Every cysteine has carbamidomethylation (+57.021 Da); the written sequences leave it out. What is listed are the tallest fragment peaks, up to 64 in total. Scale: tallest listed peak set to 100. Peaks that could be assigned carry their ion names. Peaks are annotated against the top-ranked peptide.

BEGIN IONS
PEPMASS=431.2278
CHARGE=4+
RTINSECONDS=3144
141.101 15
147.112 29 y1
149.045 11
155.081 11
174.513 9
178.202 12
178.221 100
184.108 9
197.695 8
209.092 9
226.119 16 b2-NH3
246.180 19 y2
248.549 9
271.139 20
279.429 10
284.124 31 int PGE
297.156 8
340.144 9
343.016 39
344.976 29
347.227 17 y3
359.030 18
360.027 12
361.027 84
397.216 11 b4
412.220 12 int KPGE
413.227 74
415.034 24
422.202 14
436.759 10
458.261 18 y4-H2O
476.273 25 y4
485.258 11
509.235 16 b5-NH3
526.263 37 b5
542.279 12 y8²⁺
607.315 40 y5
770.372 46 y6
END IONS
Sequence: NKPGEIAK(+114.04)YMETVK 99%
PTMs: a diglycine remnant of ubiquitin on K8 | Formula: C75H124N20O24S | Precursor mass error: +0.2 ppm | Intensity explained: 37% | Bond coverage: 9 of 13 | Species: Homo sapiens

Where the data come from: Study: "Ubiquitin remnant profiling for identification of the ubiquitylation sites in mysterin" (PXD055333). The sample originates from Homo sapiens. The sample: strain: HEK293T; material: cells; genotype: mysterin RING finger mutant (H4014N) overexpression; extract: K-ε-GG ubiquitin remnant peptide enrichment. Protease: trypsin. For these measurements the instrument was Orbitrap Fusion Lumos and fragmentation was done by HCD.